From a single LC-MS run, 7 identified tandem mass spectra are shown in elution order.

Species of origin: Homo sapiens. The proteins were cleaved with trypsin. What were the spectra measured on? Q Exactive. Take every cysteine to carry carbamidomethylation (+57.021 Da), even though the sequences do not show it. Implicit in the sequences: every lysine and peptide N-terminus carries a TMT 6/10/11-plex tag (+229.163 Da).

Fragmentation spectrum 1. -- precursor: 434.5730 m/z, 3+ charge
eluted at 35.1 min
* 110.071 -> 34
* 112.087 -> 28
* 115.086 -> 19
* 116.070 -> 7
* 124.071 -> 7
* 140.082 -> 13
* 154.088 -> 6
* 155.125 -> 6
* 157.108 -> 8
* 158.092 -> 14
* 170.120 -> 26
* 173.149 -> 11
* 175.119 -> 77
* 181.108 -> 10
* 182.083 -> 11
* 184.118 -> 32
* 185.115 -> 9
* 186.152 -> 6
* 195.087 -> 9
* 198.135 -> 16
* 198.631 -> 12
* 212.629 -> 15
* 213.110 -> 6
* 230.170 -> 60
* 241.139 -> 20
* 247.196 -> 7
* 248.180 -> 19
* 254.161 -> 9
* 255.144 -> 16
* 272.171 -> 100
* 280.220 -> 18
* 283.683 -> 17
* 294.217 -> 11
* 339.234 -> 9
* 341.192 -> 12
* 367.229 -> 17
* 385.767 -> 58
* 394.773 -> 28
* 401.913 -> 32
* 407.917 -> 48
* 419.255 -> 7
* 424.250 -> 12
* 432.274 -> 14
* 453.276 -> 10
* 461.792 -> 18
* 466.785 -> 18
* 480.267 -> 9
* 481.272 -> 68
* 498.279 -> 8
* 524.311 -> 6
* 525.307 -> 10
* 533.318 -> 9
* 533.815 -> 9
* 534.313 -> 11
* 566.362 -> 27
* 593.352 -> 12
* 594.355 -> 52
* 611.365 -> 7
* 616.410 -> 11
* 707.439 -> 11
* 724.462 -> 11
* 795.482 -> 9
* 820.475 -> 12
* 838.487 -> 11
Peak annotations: 175.12 (y1); 272.17 (y2); 367.23 (b1); 184.12 (b1²⁺); 424.25 (b2); 212.63 (b2²⁺); 481.27 (b3); 241.14 (b3²⁺); 594.36 (b4); 707.44 (b5); 432.27 (b6²⁺); 157.11 (y1-H2O); 158.09 (y1-NH3); 254.16 (y2-H2O); 255.14 (y2-NH3); 341.19 (y3-H3PO4); 419.26 (y8-H3PO4²⁺); 466.79 (b7-H3PO4²⁺); 339.23 (a1); 453.28 (a3); 566.36 (a4); 401.91 (parent-H3PO4³⁺); 110.07 (immonium H); 112.09 (immonium R-NH3); 230.17 (whole tag)
Sequence: HGGLIRS(ph)PR, confident, 99%
Calculated mass: 1300.6968 Da
Intensity explained: 57%
Protein's organism: Homo sapiens

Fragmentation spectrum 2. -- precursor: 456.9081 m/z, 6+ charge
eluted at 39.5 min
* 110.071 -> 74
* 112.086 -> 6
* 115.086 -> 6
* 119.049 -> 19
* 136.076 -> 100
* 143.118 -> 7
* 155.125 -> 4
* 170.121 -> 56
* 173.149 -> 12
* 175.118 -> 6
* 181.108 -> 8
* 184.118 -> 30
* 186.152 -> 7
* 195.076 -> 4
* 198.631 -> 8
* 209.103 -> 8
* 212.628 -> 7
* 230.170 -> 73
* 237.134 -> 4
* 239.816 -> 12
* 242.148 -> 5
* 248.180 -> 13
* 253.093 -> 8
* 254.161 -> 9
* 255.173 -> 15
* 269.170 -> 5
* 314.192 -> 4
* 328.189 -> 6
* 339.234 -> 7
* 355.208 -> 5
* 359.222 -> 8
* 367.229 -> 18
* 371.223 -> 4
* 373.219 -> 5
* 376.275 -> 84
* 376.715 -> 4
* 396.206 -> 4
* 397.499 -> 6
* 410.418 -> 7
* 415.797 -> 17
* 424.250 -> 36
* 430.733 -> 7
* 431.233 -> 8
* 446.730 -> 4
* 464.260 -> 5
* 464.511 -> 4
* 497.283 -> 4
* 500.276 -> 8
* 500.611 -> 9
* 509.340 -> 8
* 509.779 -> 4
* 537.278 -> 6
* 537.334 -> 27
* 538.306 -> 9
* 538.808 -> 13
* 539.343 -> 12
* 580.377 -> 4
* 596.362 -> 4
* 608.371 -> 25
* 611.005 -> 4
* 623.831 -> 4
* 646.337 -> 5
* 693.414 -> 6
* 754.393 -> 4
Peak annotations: 376.28 (y1); 539.34 (y2); 596.36 (y3); 693.41 (y4); 538.31 (y7²⁺); 367.23 (b1); 184.12 (b1²⁺); 424.25 (b2); 212.63 (b2²⁺); 537.33 (b3); 269.17 (b3²⁺); 608.37 (b4); 373.22 (b5²⁺); 430.73 (b6²⁺); 339.23 (a1); 509.34 (a3); 580.38 (a4); 181.11 (internal-AH-CO); 209.10 (internal-AH); 242.15 (internal-GLA); 253.09 (internal-HD); 254.16 (internal-PR); 537.28 (internal-PREPG); 110.07 (immonium H); 112.09 (immonium R-NH3); 136.08 (immonium Y); 230.17 (whole tag); 431.23 (b6²⁺ isotope); 538.81 (y7²⁺ isotope)
Sequence: HGLAHDEM(ox)KS(ph)PREPGYK at M+1, confident, 99%
Calculated mass: 2734.3871 Da
Intensity explained: 68%
Protein's organism: Homo sapiens

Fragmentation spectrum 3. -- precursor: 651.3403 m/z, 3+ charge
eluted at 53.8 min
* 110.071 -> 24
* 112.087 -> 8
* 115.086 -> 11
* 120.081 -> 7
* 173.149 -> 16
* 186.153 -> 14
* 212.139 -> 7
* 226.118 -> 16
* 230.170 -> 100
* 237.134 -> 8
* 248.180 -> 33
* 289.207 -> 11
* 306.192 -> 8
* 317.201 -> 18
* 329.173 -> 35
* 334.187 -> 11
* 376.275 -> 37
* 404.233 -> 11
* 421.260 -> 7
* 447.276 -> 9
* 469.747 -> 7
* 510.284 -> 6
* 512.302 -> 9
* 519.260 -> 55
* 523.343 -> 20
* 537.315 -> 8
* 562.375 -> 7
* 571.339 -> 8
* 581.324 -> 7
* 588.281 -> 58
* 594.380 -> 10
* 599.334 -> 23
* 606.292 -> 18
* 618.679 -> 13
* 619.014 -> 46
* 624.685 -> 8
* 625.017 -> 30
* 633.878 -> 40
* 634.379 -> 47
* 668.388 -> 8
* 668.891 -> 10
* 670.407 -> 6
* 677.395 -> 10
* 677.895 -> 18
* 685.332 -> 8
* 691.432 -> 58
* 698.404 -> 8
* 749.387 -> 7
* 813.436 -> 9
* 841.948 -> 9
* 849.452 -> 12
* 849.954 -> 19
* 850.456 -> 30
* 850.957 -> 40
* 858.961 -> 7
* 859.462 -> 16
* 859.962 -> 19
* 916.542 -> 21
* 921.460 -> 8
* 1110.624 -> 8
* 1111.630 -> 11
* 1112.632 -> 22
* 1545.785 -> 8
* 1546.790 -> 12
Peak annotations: 376.28 (y1); 523.34 (y2); 594.38 (y3); 691.43 (y4); 916.54 (y6); 633.88 (y9²⁺); 317.20 (b1); 404.23 (b2); 519.26 (b3); 668.39 (y10-H3PO4²⁺); 588.28 (b4-H3PO4); 685.33 (b5-H3PO4); 469.75 (b7-H3PO4²⁺); 289.21 (a1); 618.68 (parent-H3PO4³⁺); 112.09 (immonium R-NH3); 120.08 (immonium F); 230.17 (whole tag); 634.38 (y9²⁺ isotope); 668.89 (y10-H3PO4²⁺ isotope)
Sequence: SSDS(ph)PPRPQPAFK, confident, 99%
Calculated mass: 1950.9970 Da
Intensity explained: 46%
Protein's organism: Homo sapiens

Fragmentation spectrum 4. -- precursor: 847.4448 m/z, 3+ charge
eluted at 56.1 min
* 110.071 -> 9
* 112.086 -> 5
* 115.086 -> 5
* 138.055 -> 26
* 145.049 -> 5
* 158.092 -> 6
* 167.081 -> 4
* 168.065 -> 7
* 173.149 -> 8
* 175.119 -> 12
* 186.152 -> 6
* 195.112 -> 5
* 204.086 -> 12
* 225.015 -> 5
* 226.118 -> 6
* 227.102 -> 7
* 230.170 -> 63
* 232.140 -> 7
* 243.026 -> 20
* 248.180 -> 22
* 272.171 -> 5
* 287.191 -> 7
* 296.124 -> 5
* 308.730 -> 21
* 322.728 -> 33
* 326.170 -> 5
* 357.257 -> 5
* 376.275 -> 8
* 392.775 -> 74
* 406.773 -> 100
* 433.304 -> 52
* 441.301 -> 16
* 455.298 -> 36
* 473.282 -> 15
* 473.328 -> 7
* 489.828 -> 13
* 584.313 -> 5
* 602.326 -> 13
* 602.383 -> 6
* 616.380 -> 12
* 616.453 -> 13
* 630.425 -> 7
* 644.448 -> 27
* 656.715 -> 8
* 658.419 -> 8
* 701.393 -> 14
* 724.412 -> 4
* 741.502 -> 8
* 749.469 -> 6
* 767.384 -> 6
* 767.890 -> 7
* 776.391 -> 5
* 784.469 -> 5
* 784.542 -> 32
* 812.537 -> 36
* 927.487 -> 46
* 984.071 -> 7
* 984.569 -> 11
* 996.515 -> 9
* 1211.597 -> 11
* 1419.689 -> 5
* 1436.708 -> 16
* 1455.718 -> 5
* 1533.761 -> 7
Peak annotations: 175.12 (y1); 232.14 (y2); 473.28 (y4); 602.33 (y5); 701.39 (y6); 927.49 (y8); 287.19 (b1); 644.45 (b2); 322.73 (b2²⁺); 741.50 (b3); 812.54 (b4); 406.77 (b4²⁺); 455.30 (b5²⁺); 616.38 (b8²⁺); 158.09 (y1-NH3); 584.31 (y5-H2O); 996.52 (y9-H3PO4); 1211.60 (y11-H3PO4); 1436.71 (y13-H3PO4); 1533.76 (y14-H3PO4); 767.38 (y14-H3PO4²⁺); 616.45 (a2); 784.54 (a4); 195.11 (internal-PP); 226.12 (internal-PQ); 227.10 (internal-PE); 326.17 (internal-PEV); 112.09 (immonium R-NH3); 230.17 (whole tag); 767.89 (y14-H3PO4²⁺ isotope)
Sequence: GKPAPPPQSQS(ph)PEVEQLGR, fairly confident, 95%
Calculated mass: 2539.3201 Da
Intensity explained: 58%
Protein's organism: Homo sapiens

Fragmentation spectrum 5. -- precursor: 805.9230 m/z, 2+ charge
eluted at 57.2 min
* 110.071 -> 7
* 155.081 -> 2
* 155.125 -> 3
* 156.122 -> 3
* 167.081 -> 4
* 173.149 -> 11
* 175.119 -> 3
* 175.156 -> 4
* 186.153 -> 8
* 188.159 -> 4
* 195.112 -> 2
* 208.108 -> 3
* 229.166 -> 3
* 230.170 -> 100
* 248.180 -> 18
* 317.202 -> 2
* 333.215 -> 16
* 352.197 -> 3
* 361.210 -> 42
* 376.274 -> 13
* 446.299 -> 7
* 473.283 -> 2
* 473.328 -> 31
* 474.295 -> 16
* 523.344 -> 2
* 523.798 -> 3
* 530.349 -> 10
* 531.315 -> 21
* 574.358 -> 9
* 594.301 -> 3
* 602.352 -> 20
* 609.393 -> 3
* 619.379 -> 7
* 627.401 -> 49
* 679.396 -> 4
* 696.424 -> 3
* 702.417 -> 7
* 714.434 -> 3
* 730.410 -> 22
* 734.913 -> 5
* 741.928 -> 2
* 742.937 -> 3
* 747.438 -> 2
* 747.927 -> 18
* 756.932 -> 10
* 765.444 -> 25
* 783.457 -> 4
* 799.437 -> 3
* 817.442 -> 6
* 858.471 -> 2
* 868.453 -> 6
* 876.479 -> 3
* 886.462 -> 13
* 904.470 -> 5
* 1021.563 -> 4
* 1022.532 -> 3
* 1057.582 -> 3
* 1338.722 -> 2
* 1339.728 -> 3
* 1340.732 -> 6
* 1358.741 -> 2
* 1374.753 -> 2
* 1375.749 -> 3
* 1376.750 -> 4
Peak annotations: 376.27 (y1); 473.33 (y2); 530.35 (y3); 627.40 (y4); 361.21 (b1); 474.30 (b2); 531.32 (b3); 602.35 (b4); 730.41 (b5); 817.44 (b6); 609.39 (y4-H2O); 696.42 (y5-H3PO4); 783.46 (y6-H3PO4); 799.44 (b6-H2O); 886.46 (b7-H3PO4); 333.22 (a1); 446.30 (a2); 574.36 (a4); 702.42 (a5); 756.93 (parent-H3PO4²⁺); 155.08 (internal-PG); 230.17 (whole tag)
Sequence: MIGAQSS(ph)PGPK, fairly confident, 95% or MIGAQS(ph)SPGPK, doubtful, 5%
Too few site-determining ions to place the modification firmly.
Calculated mass: 1609.8305 Da
Intensity explained: 66%
Protein's organism: Homo sapiens

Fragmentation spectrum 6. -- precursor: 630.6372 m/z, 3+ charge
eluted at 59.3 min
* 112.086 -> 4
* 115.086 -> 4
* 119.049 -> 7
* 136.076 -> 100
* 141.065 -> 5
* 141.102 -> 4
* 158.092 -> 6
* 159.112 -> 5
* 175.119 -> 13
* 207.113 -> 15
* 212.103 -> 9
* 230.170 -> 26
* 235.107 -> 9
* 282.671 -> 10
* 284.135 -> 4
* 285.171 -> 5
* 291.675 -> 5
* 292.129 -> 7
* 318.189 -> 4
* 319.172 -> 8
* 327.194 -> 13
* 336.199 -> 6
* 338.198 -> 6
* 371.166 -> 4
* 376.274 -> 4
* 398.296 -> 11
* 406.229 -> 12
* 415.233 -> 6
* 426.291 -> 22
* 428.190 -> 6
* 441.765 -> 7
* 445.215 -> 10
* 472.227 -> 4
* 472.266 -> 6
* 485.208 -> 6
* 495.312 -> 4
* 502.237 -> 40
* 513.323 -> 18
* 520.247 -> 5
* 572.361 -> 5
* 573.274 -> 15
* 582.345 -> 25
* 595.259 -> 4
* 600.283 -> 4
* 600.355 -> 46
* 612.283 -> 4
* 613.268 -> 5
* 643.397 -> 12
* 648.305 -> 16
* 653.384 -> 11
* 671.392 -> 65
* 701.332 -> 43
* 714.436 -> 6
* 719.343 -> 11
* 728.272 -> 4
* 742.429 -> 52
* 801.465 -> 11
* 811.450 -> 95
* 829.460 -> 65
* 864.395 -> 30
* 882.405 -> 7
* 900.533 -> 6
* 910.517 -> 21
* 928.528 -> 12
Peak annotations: 175.12 (y1); 319.17 (y3); 728.27 (y8); 426.29 (b2); 513.32 (b3); 600.36 (b4); 671.39 (b5); 742.43 (b6); 829.46 (b7); 928.53 (b8); 158.09 (y1-NH3); 445.22 (y5-H3PO4); 502.24 (y6-H3PO4); 573.27 (y7-H3PO4); 701.33 (y9-H3PO4); 864.40 (y10-H3PO4); 495.31 (b3-H2O); 582.35 (b4-H2O); 653.38 (b5-H2O); 811.45 (b7-H2O); 910.52 (b8-H2O); 398.30 (a2); 572.36 (a4); 643.40 (a5); 714.44 (a6); 801.47 (a7); 900.53 (a8); 207.11 (internal-YA-CO); 235.11 (internal-YA); 292.13 (internal-YAG); 112.09 (immonium R-NH3); 136.08 (immonium Y); 230.17 (whole tag)
Sequence: PVSSAASVYAGAGGS(ph)GSR, fairly confident, 90% or PVSSAASVYAGAGGSGS(ph)R, doubtful, 10%
Too few site-determining ions to place the modification firmly.
Calculated mass: 1888.8883 Da
Intensity explained: 80%
Protein's organism: Homo sapiens

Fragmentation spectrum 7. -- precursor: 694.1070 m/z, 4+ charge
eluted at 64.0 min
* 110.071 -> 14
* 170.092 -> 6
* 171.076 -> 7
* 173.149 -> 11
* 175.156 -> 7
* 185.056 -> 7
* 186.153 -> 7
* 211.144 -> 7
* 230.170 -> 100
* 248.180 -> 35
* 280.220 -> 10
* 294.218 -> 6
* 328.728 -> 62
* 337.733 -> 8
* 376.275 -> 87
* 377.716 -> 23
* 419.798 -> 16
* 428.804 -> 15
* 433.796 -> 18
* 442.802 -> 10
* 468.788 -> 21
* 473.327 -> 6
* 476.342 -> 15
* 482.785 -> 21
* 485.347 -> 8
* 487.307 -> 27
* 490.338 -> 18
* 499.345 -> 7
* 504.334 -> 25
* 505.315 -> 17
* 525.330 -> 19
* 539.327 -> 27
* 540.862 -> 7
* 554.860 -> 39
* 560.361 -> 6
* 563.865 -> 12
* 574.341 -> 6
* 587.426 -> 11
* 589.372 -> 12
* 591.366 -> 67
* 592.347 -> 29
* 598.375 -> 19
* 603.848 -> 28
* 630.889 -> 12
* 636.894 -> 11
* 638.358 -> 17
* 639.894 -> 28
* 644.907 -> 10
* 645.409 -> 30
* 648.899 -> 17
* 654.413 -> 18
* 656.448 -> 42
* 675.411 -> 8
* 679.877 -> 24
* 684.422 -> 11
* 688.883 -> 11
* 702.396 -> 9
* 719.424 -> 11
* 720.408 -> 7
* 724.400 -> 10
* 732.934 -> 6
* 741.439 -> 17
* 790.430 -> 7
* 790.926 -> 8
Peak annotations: 376.28 (y1); 504.33 (y2); 591.37 (y3); 719.42 (y4); 587.43 (b1); 294.22 (b1²⁺); 377.72 (b2²⁺); 482.79 (b4²⁺); 539.33 (b5²⁺); 603.85 (b6²⁺); 790.43 (b10²⁺); 487.31 (y2-NH3); 574.34 (y3-NH3); 702.40 (y4-NH3); 656.45 (b2-H3PO4); 328.73 (b2-H3PO4²⁺); 433.80 (b4-H3PO4²⁺); 490.34 (b5-H3PO4²⁺); 554.86 (b6-H3PO4²⁺); 598.38 (b7-H3PO4²⁺); 638.36 (b7-H2O²⁺); 648.90 (b8-H3PO4²⁺); 688.88 (b8-H2O²⁺); 684.42 (b9-H3PO4²⁺); 724.40 (b9-H2O²⁺); 741.44 (b10-H3PO4²⁺); 211.14 (internal-PL); 230.17 (whole tag); 790.93 (b10²⁺ isotope)
Sequence: KS(ph)PLIESTANMDNNQSQK at M+1, confident, 99%
Calculated mass: 2771.4133 Da
Intensity explained: 62%
Protein's organism: Homo sapiens